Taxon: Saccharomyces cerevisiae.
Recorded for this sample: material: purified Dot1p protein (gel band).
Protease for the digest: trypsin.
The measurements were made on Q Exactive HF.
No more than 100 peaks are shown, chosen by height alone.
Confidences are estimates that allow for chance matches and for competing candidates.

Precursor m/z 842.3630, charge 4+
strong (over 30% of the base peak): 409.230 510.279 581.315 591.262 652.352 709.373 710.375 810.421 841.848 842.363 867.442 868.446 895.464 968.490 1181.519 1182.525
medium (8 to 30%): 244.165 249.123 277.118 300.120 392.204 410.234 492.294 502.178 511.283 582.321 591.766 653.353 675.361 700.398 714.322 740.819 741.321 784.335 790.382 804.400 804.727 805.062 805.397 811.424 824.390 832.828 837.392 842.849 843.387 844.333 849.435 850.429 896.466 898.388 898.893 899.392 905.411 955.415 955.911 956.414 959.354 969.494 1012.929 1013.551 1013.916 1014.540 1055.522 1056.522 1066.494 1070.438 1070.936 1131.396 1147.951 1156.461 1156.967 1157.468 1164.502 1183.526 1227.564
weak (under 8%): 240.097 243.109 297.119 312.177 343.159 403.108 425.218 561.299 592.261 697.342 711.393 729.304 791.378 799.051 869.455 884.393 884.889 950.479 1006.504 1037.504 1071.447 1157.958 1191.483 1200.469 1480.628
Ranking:
1. FEDDKRFQDPSDSDLNDDGDSTGTGAATPHR	99%
Mods: none
Elemental formula: C137H204N42O58
Precursor error: -2.2 ppm
Share of listed intensity explained: 71%
Cleavages seen: 19 of 30
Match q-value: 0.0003
Protein match: Inactive deaminase YJL070C (YJL070C, P40361)
Neutral mass: 3365.423 Da
Residues the ladder does not order: F1-E2, D3-Q8, P10-D12, D14-L15, G19-D20, H30-R31
Assignments: y2 at 312.177, y3 at 409.230, y4 at 510.279, y5 at 581.315, y6 at 652.352, y7 at 709.373, y8 at 810.421, y9 at 867.442, y10 at 968.490, y11 at 1055.522, y13 at 1227.564, b2 at 277.118, b8 at 1066.494, b9 at 1181.519, b9^2 at 591.262, b12 at 1480.628, b12^2 at 740.819, b13^2 at 784.335, b15^2 at 898.388, b16^2 at 955.415, b17^2 at 1012.929, b18^2 at 1070.438, b20^2 at 1156.461, y3-NH3 at 392.204, y9-H2O at 849.435, y9-H2O^2 at 425.218, y10-H2O at 950.479, y11-H2O at 1037.504, b9-NH3 at 1164.502, b20-NH3^2 at 1147.951, a2 at 249.123, precursor^4 at 842.363, int. DPS at 300.120, int. DLN at 343.159, int. DDGD at 403.108, int. PSDSD at 502.178, y3 M+1 at 410.234, y4 M+1 at 511.283, y5 M+1 at 582.321, b9^2 M+1 at 591.766, y6 M+1 at 653.353, y7 M+1 at 710.375, b12^2 M+1 at 741.321, y8 M+1 at 811.424, y9 M+1 at 868.446, y9 M+2 at 869.455, b15^2 M+1 at 898.893, b15^2 M+2 at 899.392, b16^2 M+1 at 955.911, b16^2 M+2 at 956.414, y10 M+1 at 969.494, y11 M+1 at 1056.522, b18^2 M+1 at 1070.936, b18^2 M+2 at 1071.447, b20^2 M+1 at 1156.967, b20^2 M+2 at 1157.468, b9 M+1 at 1182.525, b9 M+2 at 1183.526